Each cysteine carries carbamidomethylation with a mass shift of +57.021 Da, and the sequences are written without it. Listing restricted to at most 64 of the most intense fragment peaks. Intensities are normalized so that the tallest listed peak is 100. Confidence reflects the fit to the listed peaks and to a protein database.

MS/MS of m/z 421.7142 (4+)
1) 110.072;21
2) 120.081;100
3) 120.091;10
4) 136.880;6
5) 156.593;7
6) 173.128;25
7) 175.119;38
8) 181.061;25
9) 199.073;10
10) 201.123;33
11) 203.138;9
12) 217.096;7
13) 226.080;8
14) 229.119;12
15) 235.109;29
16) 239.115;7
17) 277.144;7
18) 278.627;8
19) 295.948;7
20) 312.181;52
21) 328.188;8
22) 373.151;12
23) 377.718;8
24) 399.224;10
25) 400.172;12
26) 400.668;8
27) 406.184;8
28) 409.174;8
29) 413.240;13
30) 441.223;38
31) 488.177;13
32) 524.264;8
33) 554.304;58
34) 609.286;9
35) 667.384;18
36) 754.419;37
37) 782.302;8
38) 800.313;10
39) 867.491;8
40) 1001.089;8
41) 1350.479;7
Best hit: [-17.0265]-QDFNITDISLLEHR
Assignment confidence: confident
Not ruled out: none found
Modified residues: cyclisation to pyroglutamate on the N-terminus; Formula: C74H114N20O25; Monoisotopic mass: 1682.8264 Da; Mass error: +0.8 ppm; Cleavages seen: 9 of 13; Species: Homo sapiens; Precursor neutral mass: 1682.828 Da
Peak assignments:
H immonium: 110.072
F immonium: 120.081
y2++: 156.593
internal IS-CO: 173.128
y1+: 175.119
a2+: 199.073
internal IS: 201.123
internal DI: 229.119
y2+: 312.181
y8+++: 328.188
y6++: 377.718
y3+: 441.223
b4+: 488.177
y4+: 554.304
y5+: 667.384
y6+: 754.419
b7-NH3+: 800.313
y7+: 867.491

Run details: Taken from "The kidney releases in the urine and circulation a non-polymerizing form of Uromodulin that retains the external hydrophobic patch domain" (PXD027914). The origin of the sample is Homo sapiens. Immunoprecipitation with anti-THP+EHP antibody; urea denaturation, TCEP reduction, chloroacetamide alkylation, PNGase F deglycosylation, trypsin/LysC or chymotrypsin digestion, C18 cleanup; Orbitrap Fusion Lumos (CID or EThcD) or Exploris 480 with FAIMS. Conditions of this sample: material: urine; method: Orbitrap Exploris 480, FAIMS 3 compensation voltages, 180 min gradient. Proteolysis: trypsin. The technique used to fragment the peptides was HCD.